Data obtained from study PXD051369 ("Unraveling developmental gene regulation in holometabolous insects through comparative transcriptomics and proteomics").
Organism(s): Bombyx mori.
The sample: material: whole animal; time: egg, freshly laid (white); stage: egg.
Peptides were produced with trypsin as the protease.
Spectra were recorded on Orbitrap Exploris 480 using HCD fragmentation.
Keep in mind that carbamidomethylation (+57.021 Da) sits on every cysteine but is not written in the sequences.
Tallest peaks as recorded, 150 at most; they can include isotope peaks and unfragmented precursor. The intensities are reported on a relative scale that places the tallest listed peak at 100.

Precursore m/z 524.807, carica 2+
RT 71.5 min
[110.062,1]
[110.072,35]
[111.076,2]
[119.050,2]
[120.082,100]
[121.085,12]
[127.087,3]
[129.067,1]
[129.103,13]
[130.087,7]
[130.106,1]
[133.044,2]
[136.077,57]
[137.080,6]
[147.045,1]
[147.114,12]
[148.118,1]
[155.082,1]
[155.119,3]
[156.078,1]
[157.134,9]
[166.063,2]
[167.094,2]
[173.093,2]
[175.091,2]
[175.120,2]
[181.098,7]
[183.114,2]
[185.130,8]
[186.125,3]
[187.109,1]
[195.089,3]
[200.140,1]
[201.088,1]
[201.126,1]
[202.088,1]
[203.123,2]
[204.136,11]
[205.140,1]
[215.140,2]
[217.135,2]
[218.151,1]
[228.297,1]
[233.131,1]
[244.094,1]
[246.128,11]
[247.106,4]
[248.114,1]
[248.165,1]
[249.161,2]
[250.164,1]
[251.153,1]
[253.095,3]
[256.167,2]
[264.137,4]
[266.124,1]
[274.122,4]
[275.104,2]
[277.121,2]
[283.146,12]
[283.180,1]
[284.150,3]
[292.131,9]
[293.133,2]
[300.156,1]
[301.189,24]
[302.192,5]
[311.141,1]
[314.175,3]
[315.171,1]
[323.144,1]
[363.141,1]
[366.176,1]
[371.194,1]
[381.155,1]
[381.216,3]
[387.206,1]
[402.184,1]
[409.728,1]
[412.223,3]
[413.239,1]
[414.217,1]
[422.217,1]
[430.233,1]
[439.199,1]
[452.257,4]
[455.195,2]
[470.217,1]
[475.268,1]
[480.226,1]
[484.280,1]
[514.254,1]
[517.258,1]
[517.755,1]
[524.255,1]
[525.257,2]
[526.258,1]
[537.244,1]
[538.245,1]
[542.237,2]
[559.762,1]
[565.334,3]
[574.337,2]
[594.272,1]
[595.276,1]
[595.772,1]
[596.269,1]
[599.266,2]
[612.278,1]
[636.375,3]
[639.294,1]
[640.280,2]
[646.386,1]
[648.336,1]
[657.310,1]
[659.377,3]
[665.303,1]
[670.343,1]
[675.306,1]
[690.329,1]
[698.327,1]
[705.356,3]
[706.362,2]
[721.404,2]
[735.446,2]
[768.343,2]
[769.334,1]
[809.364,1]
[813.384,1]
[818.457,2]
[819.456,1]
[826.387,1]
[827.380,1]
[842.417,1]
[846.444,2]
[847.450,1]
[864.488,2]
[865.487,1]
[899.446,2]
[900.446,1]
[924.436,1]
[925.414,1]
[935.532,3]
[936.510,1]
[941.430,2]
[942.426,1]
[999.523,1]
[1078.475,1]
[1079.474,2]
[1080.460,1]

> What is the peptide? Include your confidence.
IAEVALAYAK
Certainty: confident
Close rivals: nothing close

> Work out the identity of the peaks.
129.103 (y1-H2O), 130.087 (y1-NH3), 130.106 (y1-H2O isotope), 136.077 (imm(Y)), 137.080 (imm(Y) isotope), 147.114 (y1), 148.118 (y1 isotope), 157.134 (a2), 185.130 (b2), 200.140 (y2-H2O), 201.126 (y2-NH3), 218.151 (y2), 256.167 (internal ALA), 300.156 (internal AEV), 314.175 (b3), 371.194 (internal AEVA), 381.216 (y3), 413.239 (b4), 452.257 (y4), 484.280 (b5), 565.334 (y5), 636.375 (y6), 735.446 (y7), 864.488 (y8), 865.487 (y8 isotope), 935.532 (y9)
Another precursor seems to contribute: FYQYIHDQVGHGAFEPGK [z=4] - 204.136 (y2), 301.189 (y3), 311.141 (b2), 430.233 (y4), 439.199 (b3), 648.336 (y6), 705.356 (y7), 842.417 (y8), 899.446 (y9)